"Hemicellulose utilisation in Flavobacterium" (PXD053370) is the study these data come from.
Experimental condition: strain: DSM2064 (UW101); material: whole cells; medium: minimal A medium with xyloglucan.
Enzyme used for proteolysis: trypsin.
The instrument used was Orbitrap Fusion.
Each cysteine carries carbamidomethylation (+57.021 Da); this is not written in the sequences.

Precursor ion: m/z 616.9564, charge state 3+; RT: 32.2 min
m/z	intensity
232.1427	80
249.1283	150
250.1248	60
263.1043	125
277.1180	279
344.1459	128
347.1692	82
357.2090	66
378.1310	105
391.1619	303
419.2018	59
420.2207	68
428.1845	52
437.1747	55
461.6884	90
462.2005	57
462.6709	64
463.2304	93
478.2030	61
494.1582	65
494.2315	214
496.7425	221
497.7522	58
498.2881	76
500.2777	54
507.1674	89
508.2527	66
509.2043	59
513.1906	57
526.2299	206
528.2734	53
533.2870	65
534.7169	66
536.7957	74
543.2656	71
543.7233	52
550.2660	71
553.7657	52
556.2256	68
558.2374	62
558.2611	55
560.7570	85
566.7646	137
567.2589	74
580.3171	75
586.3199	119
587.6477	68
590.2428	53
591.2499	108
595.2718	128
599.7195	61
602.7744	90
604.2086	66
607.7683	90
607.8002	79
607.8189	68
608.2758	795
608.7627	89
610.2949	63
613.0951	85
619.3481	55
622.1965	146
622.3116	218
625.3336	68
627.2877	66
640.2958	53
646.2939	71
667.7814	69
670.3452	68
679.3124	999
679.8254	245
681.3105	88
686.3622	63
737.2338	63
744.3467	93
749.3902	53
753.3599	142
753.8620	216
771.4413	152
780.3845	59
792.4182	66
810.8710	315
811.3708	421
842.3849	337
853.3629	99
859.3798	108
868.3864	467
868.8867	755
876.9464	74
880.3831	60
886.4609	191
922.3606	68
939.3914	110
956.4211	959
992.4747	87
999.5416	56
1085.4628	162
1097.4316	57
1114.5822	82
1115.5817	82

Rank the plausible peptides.
IDDFDEDLDGKYYIK
Certainty: 0.99

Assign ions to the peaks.
y14²⁺ M+1 868.8867; y14²⁺ 868.3864; y13²⁺ M+1 811.3708; y13²⁺ 810.8710; y11²⁺ 679.8254; y10²⁺ 622.3116; y12²⁺ M+1 753.8620; y7 886.4609; y6 771.4413; y12²⁺ 753.3599; b3 344.1459; y4 586.3199; y14-H2O²⁺ 859.3798; y12-H2O²⁺ 744.3467; y9 1114.5822; y9 M+1 1115.5817; y8 999.5416; y8²⁺ 500.2777

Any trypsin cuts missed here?
1 skipped, after K11.